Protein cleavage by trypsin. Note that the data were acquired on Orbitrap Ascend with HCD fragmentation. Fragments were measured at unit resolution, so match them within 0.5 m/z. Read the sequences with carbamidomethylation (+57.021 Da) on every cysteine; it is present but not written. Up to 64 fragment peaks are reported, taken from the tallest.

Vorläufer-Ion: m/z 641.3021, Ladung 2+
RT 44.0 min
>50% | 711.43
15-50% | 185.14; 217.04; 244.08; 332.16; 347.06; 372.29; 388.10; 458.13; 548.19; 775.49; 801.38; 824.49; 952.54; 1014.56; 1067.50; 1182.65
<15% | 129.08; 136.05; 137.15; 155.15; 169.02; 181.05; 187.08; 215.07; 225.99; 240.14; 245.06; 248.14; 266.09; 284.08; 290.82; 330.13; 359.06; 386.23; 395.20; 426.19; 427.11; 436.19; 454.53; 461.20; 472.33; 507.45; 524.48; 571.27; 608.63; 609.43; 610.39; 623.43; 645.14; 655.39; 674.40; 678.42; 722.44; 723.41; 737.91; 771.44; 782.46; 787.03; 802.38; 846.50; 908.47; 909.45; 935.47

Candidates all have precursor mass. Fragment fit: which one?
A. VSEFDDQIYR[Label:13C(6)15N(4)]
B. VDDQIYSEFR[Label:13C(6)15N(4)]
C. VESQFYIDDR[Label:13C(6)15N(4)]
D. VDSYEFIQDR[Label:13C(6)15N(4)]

VDDQIYSEFR[Label:13C(6)15N(4)], listed as B.

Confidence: 99%
Peak assignments: y5 = 711.43, y6 = 824.49, y4 = 548.19, y8 = 1067.50, y9 = 1182.65, y7 = 952.54, b4 = 458.13, y2 = 332.16, y1 = 185.14, b2 = 215.07, y7-NH3 = 935.47, a2 = 187.08, y3 = 461.20, immonium Y = 136.05, b3 = 330.13, b5 = 571.27